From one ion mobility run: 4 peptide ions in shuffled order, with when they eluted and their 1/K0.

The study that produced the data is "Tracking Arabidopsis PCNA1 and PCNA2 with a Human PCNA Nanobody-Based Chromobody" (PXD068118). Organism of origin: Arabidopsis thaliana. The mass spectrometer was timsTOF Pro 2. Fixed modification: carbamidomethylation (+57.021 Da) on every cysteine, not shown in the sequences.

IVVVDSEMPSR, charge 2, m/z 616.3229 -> 1/K0 0.914, RT 30.0 min
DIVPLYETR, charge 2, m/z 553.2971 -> 1/K0 0.858, RT 41.2 min
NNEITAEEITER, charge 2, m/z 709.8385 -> 1/K0 0.974, RT 25.1 min
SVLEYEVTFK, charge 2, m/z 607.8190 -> 1/K0 0.926, RT 48.9 min